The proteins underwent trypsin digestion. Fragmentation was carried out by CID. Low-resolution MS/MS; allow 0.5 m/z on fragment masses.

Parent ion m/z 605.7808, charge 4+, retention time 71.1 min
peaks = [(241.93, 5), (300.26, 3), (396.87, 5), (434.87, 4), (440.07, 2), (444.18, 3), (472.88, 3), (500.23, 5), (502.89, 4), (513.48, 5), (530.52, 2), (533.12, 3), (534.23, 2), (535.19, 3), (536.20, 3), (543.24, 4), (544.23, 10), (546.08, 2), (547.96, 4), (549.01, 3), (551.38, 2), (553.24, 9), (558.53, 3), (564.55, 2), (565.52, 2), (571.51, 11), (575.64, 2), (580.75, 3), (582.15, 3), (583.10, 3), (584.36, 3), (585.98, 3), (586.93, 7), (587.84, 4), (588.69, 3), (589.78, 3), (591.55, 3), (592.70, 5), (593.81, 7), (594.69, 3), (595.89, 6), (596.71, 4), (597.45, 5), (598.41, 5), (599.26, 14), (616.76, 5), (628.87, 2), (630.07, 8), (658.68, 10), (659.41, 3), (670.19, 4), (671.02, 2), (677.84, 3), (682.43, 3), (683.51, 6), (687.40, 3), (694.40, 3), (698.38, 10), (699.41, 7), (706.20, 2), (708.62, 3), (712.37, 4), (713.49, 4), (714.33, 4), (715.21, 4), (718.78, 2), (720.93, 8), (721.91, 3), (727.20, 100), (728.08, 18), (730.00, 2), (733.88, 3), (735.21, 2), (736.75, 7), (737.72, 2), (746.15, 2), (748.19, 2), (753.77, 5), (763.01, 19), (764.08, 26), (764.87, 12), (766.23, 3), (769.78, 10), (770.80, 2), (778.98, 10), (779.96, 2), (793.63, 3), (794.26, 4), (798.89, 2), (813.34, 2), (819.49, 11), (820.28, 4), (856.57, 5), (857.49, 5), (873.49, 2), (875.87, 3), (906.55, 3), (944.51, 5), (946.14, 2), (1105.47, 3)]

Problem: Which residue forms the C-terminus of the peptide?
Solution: Arginine (R)

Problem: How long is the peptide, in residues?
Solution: 18 residues in total.

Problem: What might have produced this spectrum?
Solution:
* LQMC(+57.02)HLLEYFC(+57.02)DQELQHR 0.99

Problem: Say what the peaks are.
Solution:
| m/z | ion |
|---|---|
| 727.20 | y16+++ |
| 763.01 | y11++ |
| 819.49 | y12++ |
| 769.78 | y17+++ |
| 698.38 | y10++ |
| 553.24 | y4 |
| 630.07 | y14+++ |
| 670.19 | b5 |
| 682.43 | y5 |
| 533.12 | b4 |
| 671.02 | b5 isotope |